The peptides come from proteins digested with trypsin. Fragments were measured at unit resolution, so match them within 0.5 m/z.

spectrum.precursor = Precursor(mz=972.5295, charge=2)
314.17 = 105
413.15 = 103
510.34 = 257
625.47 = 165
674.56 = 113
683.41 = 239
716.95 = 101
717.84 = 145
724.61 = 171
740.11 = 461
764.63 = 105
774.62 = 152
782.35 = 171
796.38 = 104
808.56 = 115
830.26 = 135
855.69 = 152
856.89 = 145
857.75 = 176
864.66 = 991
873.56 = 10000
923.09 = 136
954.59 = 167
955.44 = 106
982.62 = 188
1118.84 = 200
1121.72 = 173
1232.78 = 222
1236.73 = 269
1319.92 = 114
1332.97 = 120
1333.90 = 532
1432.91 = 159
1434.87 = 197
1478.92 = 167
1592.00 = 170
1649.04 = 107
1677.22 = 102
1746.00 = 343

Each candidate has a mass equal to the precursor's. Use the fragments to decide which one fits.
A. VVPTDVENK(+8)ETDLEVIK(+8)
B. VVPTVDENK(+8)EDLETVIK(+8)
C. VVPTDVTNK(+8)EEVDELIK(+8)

Candidate C.

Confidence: 0.99
Marked peaks:
ion	m/z
y15 2+	873.56
y15-H2O 2+	864.66
y11	1333.90
y15	1746.00
y4	510.34
y10	1232.78
y9	1118.84
y5	625.47
b8-H2O	808.56